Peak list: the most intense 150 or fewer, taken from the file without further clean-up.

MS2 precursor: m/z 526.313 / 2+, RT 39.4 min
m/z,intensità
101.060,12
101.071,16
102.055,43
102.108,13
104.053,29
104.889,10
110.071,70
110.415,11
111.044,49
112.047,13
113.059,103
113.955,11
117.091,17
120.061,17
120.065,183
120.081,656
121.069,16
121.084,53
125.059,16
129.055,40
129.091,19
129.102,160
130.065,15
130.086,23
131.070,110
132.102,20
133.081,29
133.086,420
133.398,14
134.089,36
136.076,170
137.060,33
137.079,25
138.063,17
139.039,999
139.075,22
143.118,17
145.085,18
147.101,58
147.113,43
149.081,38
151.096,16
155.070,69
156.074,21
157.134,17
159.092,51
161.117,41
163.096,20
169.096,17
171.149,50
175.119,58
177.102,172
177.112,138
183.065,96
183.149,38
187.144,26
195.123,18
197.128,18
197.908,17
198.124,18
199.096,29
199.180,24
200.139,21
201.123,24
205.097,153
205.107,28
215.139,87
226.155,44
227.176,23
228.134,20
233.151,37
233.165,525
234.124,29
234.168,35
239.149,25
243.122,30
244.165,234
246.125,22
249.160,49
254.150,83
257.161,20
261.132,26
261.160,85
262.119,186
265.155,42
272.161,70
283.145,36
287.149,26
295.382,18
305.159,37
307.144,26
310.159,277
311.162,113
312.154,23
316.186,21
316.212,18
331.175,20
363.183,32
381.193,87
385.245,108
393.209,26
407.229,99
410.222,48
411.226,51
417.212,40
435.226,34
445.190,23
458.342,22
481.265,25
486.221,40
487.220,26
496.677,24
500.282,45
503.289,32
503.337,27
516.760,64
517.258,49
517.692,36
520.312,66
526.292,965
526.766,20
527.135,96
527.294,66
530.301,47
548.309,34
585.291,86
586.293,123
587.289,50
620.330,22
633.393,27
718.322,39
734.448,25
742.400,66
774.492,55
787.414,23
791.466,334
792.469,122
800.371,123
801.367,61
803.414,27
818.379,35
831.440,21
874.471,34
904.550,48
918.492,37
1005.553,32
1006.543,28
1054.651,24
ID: FIGTILYPK, very high
PTMs: none
Molecular formula: C53H82N10O12
Share of listed intensity explained: 28%
Bonds covered: 8 of 8
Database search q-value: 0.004
Source protein: Staphylococcal nuclease domain-containing protein 1 (Tudor-SN, Q9W0S7)
Neutral mass: 1050.611 Da
Specificity: one end was not made by the enzyme
Marked peaks: 147.113 is y1, 244.165 is y2, 407.229 is y3, 520.312 is y4, 633.393 is y5, 734.448 is y6, 791.466 is y7, 904.550 is y8, 261.160 is b2, 129.102 is y1-H2O, 130.086 is y1-NH3, 226.155 is y2-H2O, 503.289 is y4-NH3, 233.165 is a2, 254.150 is internal IGT-H2O, 272.161 is internal IGT, 385.245 is internal IGTI, 120.081 is immonium F, 136.076 is immonium Y, 121.084 is immonium F isotope, 137.079 is immonium Y isotope, 234.168 is a2 isotope, 792.469 is y7 isotope

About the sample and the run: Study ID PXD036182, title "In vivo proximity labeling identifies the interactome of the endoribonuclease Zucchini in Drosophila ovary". Source species: Drosophila melanogaster. Recorded for this sample: material: ovary; extract: streptavidin-enriched biotinylated peptides. Proteins were digested with trypsin. Instrument = Orbitrap Eclipse; fragmentation = HCD.